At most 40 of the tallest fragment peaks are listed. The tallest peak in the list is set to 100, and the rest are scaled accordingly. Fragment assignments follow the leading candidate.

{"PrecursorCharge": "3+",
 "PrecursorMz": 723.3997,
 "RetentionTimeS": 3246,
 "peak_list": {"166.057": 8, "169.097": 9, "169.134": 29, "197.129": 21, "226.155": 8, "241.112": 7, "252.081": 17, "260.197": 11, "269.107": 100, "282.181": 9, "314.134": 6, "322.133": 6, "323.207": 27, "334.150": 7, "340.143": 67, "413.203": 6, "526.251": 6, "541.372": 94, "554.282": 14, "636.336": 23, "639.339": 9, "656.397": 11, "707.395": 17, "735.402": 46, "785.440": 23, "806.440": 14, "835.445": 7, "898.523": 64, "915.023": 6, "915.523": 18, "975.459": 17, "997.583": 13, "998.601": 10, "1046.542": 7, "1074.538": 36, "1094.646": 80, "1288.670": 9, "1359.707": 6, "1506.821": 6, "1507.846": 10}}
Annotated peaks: 260.197 is y2; 541.372 is y5; 656.397 is y6; 785.440 is y7; 898.523 is y8; 997.583 is y9; 1094.646 is y10; 915.023 is y17²⁺; 269.107 is b2; 340.143 is b3; 1074.538 is b10; 322.133 is b3-H2O; 241.112 is a2; 1046.542 is a10; 169.097 is int. AP; 169.134 is int. VP-CO; 197.129 is int. VP; 226.155 is int. PK; 282.181 is int. PAI; 314.134 is int. PTD; 323.207 is int. PPK; 413.203 is int. PTDV; 554.282 is int. PVIED; 636.336 is int. PPKPTD
Putative peptide: MHAPPKPTDVPVIEDPAILK
Confidence: 99%
Monoisotopic mass: 2167.1711 Da
Bonds covered: 9 of 19
From protein: Flavodoxin-like domain-containing protein (SMACR_00501, A0A8S8ZX84)
Location: 51-70
Protein's organism: Sordaria macrospora
Observed mass: 2167.177 Da

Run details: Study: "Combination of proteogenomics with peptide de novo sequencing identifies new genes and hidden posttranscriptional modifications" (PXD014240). Sample organism: Sordaria macrospora. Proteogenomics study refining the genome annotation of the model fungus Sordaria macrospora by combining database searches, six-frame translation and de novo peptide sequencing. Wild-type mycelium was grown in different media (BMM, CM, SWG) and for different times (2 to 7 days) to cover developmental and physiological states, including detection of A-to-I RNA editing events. The sample: strain: R19027 (wild type); genotype: wild type; genome: PRJNA391581; material: mycelium; time: 7 days; medium: BMM liquid medium; method: trypsin digestion, pH 8. The protein sample was treated with trypsin for digestion.